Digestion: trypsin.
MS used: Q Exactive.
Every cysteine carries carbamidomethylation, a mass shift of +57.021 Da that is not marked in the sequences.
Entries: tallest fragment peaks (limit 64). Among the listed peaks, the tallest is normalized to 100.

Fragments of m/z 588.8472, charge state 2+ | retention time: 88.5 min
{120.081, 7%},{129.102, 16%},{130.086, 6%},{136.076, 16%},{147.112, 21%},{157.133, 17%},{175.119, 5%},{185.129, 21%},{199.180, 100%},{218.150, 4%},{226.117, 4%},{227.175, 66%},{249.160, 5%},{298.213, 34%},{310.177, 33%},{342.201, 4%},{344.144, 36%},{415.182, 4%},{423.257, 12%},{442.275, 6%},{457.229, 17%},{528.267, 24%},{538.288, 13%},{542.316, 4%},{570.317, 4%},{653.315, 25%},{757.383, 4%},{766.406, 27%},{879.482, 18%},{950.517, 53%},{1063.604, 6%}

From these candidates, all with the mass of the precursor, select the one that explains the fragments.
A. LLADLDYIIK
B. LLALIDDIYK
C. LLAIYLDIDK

B = LLALIDDIYK.

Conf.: 99%
Peaks accounted for: y1 147.112 | y2 310.177 | y3 423.257 | y4 538.288 | y5 653.315 | y6 766.406 | y7 879.482 | y8 950.517 | y9 1063.604 | b2 227.175 | b3 298.213 | y1-H2O 129.102 | y1-NH3 130.086 | a2 199.180 | internal-LA-CO 157.133 | internal-LA 185.129 | internal-LID 342.201 | internal-IDD 344.144 | internal-LIDD 457.229 | Imm-Y 136.076